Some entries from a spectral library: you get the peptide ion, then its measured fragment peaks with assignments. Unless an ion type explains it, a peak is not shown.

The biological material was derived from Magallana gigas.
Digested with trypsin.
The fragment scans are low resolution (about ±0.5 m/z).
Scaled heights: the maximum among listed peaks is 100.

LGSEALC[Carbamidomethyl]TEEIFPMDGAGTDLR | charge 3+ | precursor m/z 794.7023
288.26 : 15 = y2
516.62 : 54 = y10(2+)
561.28 : 31 = y5
571.29 : 21 = b6
590.38 : 36 = y11(2+)
602.39 : 32 = b11(2+)
675.93 : 56 = b12(2+)
689.47 : 24 = y7
776.20 : 14 = y14(2+)
804.20 : 17 = y8
826.65 : 14 = y15(2+)
875.76 : 12 = b16(2+)
911.49 : 34 = b17(2+)
990.67 : 22 = b19(2+)
1014.44 : 14 = y10-H2O
1032.35 : 100 = y10
1033.37 : 44 = y10+i
1090.42 : 22 = b10
1091.46 : 14 = b10+i
1203.51 : 71 = b11
1204.45 : 31 = b11+i
1350.51 : 47 = b12
1351.49 : 34 = b12+i
Certainty: confident

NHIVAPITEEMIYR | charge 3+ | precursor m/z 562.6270
316.95 : 7 = b6(2+)
338.34 : 27 = y2
414.94 : 7 = b8-H2O(2+)
423.96 : 18 = b8(2+)
451.34 : 22 = y3
452.31 : 7 = y3+i
471.35 : 27 = y7(2+)
479.52 : 19 = b9-H2O(2+)
488.45 : 13 = b9(2+)
535.37 : 13 = b5
553.03 : 100 = b10(2+)
582.32 : 28 = y4
583.28 : 9 = y4+i
618.46 : 36 = b11(2+)
632.29 : 9 = b6
674.99 : 67 = b12(2+)
711.42 : 18 = y5
712.44 : 7 = y5+i
745.43 : 22 = b7
756.43 : 9 = b13(2+)
840.43 : 9 = y6
941.44 : 7 = y7
Certainty: confident